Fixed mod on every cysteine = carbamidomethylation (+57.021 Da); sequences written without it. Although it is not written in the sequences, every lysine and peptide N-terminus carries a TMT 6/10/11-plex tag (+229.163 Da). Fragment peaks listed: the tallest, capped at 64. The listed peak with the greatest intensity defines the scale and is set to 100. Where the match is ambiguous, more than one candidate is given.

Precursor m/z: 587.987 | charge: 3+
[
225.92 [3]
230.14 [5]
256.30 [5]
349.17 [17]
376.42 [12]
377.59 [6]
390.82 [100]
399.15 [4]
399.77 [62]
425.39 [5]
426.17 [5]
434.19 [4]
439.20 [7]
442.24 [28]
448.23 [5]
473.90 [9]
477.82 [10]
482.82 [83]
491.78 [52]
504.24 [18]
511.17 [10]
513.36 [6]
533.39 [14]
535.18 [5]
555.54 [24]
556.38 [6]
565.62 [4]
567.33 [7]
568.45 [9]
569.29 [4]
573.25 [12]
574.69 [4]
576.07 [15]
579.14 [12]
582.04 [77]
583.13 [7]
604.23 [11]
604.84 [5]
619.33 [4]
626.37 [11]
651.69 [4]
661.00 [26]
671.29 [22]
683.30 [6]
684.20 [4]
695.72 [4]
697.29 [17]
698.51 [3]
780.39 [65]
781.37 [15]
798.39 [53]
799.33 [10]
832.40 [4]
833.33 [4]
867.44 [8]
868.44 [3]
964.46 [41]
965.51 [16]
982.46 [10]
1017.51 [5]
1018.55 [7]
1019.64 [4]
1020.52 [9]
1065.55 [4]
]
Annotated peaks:
mz,ion
442.24,y4+
626.37,y6+ +AL
683.30,y7+ +G
780.39,y8+ +P
390.82,y8++
867.44,y9+ +S
434.19,y9++
964.46,y10+ +P
482.82,y10++
1065.55,y11+ +T
533.39,y11++
511.17,b3+ +GSH
256.30,b3++
697.29,b5+ +GQ[Deamidated]
349.17,b5++
798.39,b6+ +T
399.77,b6++
448.23,b7++ +P
982.46,b8+ +S
491.78,b8++
604.23,b11++ +PGA
661.00,b12++ +L
473.90,y10-H2O++
582.04,precursor-H2O+++
799.33,b6+ isotope
868.44,y9+ isotope
965.51,y10+ isotope
Rank 1: GSHGQ[Deamidated]TPSPGALPLGR
Conf.: 0.85
Runners-up: none in contention
PTMs: deamidation on Q5
Elemental formula: C73[13C]4H125N22[15N]O24
Monoisotopic mass: 1760.9372 Da
Explained intensity: 73%
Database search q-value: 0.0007
Precursor neutral mass: 1760.939 Da
Stretches of unproven order: G1-H3, G4-Q5, P13-R16

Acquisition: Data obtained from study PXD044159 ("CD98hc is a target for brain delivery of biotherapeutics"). The sample is from Homo sapiens. Proteolytic enzyme: trypsin. Instrument: Orbitrap Fusion; fragmentation: CID. Fragment m/z values are accurate only to about 0.5.